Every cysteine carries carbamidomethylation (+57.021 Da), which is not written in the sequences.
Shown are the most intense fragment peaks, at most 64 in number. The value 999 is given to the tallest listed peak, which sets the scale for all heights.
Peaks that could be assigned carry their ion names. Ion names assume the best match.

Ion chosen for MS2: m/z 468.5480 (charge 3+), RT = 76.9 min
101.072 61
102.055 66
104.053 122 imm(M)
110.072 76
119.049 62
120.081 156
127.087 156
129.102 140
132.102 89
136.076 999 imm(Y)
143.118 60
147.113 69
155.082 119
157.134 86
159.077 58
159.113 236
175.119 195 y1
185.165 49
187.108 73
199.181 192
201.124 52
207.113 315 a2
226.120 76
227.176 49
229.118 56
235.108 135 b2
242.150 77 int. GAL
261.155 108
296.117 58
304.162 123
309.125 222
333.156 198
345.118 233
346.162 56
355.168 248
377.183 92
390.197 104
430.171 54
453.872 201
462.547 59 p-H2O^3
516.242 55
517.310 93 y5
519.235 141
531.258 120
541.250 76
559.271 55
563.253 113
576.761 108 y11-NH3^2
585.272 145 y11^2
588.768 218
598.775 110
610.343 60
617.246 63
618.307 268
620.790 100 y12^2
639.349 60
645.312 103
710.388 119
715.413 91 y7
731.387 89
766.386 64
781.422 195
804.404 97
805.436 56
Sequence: YAMIGDPTGALTR plus a calcium ion in place of two protons (+37.947 Da), site not determined - 0.40
Measured neutral mass: 1402.622 Da

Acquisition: Source organism: Escherichia coli. The sample: strain: K-12; material: cell pellet; medium: M9 minimal medium with glucose. Digested with trypsin. The fragmentation method was HCD, and the measurements were made on Q Exactive Plus.